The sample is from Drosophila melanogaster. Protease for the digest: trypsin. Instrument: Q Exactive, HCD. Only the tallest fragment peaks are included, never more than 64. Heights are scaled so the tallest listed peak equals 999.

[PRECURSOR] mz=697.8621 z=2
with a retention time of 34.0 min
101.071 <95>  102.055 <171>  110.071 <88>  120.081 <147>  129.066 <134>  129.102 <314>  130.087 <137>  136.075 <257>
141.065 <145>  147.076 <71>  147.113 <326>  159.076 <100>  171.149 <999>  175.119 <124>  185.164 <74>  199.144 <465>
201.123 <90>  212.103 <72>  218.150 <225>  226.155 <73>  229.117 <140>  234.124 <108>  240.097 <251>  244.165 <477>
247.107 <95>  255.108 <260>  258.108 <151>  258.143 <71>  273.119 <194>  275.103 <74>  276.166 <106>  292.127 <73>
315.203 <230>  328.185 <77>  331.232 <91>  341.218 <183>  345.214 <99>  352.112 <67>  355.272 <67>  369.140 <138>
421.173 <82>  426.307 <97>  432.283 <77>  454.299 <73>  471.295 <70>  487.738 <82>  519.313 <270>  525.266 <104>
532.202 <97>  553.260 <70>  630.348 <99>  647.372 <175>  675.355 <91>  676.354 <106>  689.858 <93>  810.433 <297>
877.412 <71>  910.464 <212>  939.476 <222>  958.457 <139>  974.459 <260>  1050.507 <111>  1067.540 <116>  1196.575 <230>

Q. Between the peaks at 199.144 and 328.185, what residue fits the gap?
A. It works out to 129.041, which fits glutamate (E) (residue mass 129.043).

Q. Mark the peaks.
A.
y1 +K 147.113
y2 +A 218.150
y3 +I 331.232
y4 +T 432.283
y5 +S 519.313
y6 +Q 647.372
y7 +Y 810.433
y8 +E 939.476
y9 +Q 1067.540
y10 +E 1196.575
b2 +VV 199.144
b3 +E 328.185
y1-H2O 129.102
y1-NH3 130.087
y2-NH3 201.123
y6-NH3 630.348
y9-NH3 1050.507
y9-H2O++ 525.266
a2 171.149
int(VE) 229.117
int(EQ-H2O) 240.097
int(EQ) 258.108
int(YQ) 292.127
int(QEY) 421.173
immonium Q 101.071
immonium E 102.055
immonium Y 136.075

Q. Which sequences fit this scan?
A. VVEQEYQSTIAK 99%

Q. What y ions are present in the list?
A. y1, y2, y3, y4, y5, y6, y7, y8, y9 and y10.

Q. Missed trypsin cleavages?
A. None were missed.